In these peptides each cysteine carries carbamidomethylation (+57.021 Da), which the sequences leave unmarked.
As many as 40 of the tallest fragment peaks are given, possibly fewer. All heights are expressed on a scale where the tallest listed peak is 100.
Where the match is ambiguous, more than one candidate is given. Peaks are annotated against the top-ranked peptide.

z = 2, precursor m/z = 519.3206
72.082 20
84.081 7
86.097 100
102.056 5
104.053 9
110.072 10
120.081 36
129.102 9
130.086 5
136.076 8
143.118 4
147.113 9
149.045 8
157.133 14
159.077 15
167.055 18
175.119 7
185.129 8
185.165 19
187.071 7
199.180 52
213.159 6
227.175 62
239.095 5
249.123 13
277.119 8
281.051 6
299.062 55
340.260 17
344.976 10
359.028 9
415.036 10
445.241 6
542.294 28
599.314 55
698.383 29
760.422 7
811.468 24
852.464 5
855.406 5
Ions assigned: 72.082: V immonium; 84.081: K-NH3 immonium; 86.097: L/I immonium; 129.102: y1-H2O; 130.086: y1-NH3; 147.113: y1; 185.165: internal LV-CO; 199.180: a2; 213.159: internal LV; 227.175: b2; 340.260: b3; 445.241: y5; 542.294: y6; 599.314: y7; 698.383: y8; 811.468: y9
Best hit: LLLVGPPGSGK (99%)
Chemical formula: C48H84N12O13
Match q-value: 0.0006
Observed mass: 1036.627 Da
Order not shown by the fragments: P7-G10

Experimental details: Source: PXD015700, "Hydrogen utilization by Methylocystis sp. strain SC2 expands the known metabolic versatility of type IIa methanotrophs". The sample comes from Methylocystis hydrogenophila. Sample conditions: strain: SC2; material: cells. Protein digestion was performed with trypsin. What were the spectra measured on? Q Exactive.